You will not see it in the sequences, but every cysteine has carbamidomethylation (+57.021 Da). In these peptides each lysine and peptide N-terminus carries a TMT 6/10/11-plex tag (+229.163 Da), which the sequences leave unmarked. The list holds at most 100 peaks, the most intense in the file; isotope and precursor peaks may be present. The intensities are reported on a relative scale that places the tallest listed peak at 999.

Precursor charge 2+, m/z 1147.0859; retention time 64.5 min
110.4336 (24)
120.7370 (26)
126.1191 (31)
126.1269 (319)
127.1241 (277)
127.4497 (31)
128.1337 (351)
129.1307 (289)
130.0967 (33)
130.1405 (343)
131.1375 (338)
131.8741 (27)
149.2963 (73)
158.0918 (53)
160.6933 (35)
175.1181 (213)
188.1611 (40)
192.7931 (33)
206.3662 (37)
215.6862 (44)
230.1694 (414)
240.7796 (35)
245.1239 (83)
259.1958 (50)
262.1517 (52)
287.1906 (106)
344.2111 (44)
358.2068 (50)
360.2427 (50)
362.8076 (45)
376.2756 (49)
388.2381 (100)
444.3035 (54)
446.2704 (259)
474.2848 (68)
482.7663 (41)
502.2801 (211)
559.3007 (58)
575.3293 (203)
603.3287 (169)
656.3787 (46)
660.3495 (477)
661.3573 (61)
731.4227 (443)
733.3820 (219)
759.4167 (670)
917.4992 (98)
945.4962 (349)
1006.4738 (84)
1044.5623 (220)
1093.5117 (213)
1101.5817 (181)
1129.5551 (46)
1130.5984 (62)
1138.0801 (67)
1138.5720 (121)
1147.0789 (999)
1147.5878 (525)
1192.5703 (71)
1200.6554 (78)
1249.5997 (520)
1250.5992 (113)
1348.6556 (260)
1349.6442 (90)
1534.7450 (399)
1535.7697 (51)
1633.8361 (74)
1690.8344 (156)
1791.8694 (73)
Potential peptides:
* GTNTGVWVGVSGSEASEALSR: confident
Modifications: only the fixed ones
Molecular formula: C94[13C]4H158N27[15N]O35
Monoisotopic mass: 2292.1549 Da
Precursor error: +1.0 ppm
Species: Mus musculus
Stretches of unproven order: G12-E14, A15-E17, A18-L19
Peak annotations: y1 at 175.1181, y2 at 262.1517, y4 at 446.2704, y7 at 733.3820, y10 at 1006.4738, y11 at 1093.5117, y12 at 1192.5703, y13 at 1249.5997, y14 at 1348.6556, y15 at 1534.7450, y17 at 1690.8344, y18 at 1791.8694, b1 at 287.1906, b2 at 388.2381, b3 at 502.2801, b4 at 603.3287, b5 at 660.3495, b6 at 759.4167, b7 at 945.4962, b8 at 1044.5623, b9 at 1101.5817, b10 at 1200.6554, y1-17 at 158.0918, y2-17 at 245.1239, y3-17 at 358.2068, a1 at 259.1958, a2 at 360.2427, a3 at 474.2848, a4 at 575.3293, a6 at 731.4227, a7 at 917.4992, precursor-18^2 at 1138.0801, precursor-17^2 at 1138.5720, precursor^2 at 1147.0789, intact tag at 230.1694, reporter ion at 126.1191, reporter ion at 126.1269, reporter ion at 127.1241, reporter ion at 128.1337, reporter ion at 129.1307, reporter ion at 130.1405, reporter ion at 131.1375, b5 13C at 661.3573, precursor^2 13C at 1147.5878, y13 13C at 1250.5992

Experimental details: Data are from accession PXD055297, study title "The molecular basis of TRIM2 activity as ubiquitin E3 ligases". The study's record names Homo sapiens and Mus musculus. Lysis, reduction/alkylation, SP3 trypsin digestion, TMT isobaric labelling, pooling, offline high pH reversed-phase fractionation; nanoLC C18 with DDA on Orbitrap Fusion Lumos, positive mode. Conditions of this sample: method: TMT isobaric labelling, high pH reversed-phase fractionation, nanoLC-MS/MS DDA; fraction: fraction 10. The proteins had been digested by trypsin. Acquired with HCD fragmentation.